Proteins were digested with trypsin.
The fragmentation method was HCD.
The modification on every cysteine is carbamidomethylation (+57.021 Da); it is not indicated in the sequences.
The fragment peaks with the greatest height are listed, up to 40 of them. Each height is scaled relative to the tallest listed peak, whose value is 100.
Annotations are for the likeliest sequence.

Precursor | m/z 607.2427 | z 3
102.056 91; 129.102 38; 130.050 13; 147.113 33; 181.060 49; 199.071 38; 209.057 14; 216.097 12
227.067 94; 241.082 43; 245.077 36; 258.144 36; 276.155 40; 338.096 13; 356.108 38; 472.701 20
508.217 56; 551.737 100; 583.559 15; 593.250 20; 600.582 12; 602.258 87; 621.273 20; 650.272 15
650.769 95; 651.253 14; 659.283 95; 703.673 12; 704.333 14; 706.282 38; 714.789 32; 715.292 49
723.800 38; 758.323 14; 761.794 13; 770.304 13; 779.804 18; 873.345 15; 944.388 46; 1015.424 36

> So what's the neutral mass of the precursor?
The value is 1818.706 Da, the product of (m/z − 1.00728) and 3.

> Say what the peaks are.
a1 (102.056), y1-H2O (129.102), y1 (147.113), internal-NT (216.097), b2-H2O (227.067), b2 (245.077), y2-H2O (258.144), y2 (276.155), b3-H2O (356.108), y8 2+ (472.701), y9 2+ (508.217), y10 2+ (551.737), y11-H2O 2+ (593.250), y11 2+ (602.258), y5 (621.273), y12-H2O 2+ (650.272), y12-NH3 2+ (650.769), y12 2+ (659.283), y13-H2O 2+ (714.789), y13-NH3 2+ (715.292), y13 2+ (723.800), y6 (758.323), y14-NH3 2+ (779.804), y7 (873.345), y8 (944.388), y9 (1015.424)

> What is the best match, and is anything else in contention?
EDEENTSAADHSEEEK 99%

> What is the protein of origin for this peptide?
Transcription factor E2-alpha (TCF3, P15923), residues 503 to 518.

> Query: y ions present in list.
y1, y2, y5, y6, y7, y8, y9, y10, y11, y12 and y13.

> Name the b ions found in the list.
b2.